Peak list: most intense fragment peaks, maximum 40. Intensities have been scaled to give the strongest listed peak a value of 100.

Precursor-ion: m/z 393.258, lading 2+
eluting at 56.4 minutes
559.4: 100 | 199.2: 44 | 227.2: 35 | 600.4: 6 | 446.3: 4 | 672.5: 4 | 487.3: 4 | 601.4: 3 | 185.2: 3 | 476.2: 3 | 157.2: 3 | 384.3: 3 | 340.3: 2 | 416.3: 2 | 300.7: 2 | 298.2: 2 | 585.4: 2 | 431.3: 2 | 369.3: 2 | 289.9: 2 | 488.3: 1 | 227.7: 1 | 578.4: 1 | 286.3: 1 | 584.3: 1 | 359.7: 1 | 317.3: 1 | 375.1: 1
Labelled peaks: {"317.3": "y3 +VAK", "446.3": "y4 +E", "559.4": "y5 +L", "672.5": "y6 +I", "227.2": "b2 +LI", "340.3": "b3 +L", "199.2": "a2", "384.3": "precursor-H2O++"}
Matches:
1) LILEVAK (95%)
Intensity explained: 81%; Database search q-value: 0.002

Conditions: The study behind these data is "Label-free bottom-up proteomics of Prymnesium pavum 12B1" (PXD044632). Species: Prymnesium parvum. Sample details: strain: 12B1; material: lyophilized cell pellet; extract: tryptic peptides (urea/SDS lysate). Cleavage enzyme: trypsin. Run on Orbitrap Fusion, fragmented with CID. The fragment scans are low resolution (about ±0.5 m/z).